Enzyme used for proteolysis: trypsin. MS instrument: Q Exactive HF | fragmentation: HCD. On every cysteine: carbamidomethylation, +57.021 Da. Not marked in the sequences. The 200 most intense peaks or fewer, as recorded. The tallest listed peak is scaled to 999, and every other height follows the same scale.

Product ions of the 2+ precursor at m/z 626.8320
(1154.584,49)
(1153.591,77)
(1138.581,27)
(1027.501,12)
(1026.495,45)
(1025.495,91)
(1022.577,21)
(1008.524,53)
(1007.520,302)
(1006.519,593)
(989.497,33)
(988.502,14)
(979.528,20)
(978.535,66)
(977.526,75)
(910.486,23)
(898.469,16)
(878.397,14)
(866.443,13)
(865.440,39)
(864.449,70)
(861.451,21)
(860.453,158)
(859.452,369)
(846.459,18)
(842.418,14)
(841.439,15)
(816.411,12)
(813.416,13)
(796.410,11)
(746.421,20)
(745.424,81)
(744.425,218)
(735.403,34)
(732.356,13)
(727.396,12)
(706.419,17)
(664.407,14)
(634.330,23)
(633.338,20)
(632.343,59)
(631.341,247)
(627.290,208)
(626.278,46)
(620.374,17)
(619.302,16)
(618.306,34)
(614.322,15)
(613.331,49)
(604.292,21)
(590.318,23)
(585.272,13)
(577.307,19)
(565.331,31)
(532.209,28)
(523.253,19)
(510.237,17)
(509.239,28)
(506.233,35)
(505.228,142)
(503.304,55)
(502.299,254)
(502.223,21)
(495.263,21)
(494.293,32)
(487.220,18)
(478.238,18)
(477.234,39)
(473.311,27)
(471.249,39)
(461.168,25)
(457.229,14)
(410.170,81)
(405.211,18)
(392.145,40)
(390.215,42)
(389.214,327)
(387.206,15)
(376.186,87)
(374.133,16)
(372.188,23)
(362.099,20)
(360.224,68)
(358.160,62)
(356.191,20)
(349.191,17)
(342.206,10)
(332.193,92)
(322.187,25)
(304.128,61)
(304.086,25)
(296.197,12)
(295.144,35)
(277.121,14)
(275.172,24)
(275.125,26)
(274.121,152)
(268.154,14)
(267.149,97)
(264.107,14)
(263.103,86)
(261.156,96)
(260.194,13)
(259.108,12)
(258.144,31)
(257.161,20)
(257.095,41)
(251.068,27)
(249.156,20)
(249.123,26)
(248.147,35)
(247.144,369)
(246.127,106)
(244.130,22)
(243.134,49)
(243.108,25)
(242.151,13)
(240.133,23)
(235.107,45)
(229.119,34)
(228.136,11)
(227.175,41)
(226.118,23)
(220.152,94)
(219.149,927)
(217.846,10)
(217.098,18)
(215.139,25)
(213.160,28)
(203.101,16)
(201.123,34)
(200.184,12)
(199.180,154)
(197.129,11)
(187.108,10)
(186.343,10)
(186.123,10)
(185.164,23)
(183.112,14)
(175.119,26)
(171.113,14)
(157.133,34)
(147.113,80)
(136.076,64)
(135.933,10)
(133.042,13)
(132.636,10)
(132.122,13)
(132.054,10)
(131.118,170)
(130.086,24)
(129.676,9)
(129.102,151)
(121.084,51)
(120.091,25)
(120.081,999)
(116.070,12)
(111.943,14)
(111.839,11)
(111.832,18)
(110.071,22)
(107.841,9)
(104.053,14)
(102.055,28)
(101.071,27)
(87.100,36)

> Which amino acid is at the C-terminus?
K = lysine.

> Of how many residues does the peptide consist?
11 residues in total.

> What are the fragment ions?
mz,ion
147.113,y1
275.172,y2
332.193,y3
389.214,y4
502.299,y5
631.341,y6
744.425,y7
859.452,y8
1006.519,y9
1153.591,y10
247.144,b2
509.239,b4
864.449,b7
129.102,y1-18
130.086,y1-17
257.161,y2-18
258.144,y2-17
372.188,y4-17
613.331,y6-18
727.396,y7-17
841.439,y8-18
842.418,y8-17
988.502,y9-18
989.497,y9-17
219.149,a2
171.113,internal IG
201.123,internal DI-28
215.139,internal IE-28
228.136,internal IGG
229.119,internal DI
235.107,internal FD-28
243.108,internal GGQ
243.134,internal IE
263.103,internal FD
267.149,internal FF-28
295.144,internal FF
356.191,internal IGGQ
358.160,internal DIE
376.186,internal FDI
410.170,internal FFD
471.249,internal DIEI
505.228,internal FDIE
523.253,internal FFDI
101.071,imm(Q)
102.055,imm(E)
120.081,imm(F)
121.084,imm(F) iso1
220.152,a2 iso1
248.147,b2 iso1
264.107,internal FD iso1
268.154,internal FF-28 iso1
390.215,y4 iso1
503.304,y5 iso1
506.233,internal FDIE iso1
632.343,y6 iso1
745.424,y7 iso1
746.421,y7 iso2
860.453,y8 iso1
861.451,y8 iso2
1007.520,y9 iso1
1008.524,y9 iso2

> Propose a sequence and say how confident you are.
VFFDIEIGGQK
Confidence: secure

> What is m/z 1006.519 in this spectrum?
The ion y9 accounts for m/z 1006.519: the last 9 residues (FDIEIGGQK), charge 1+.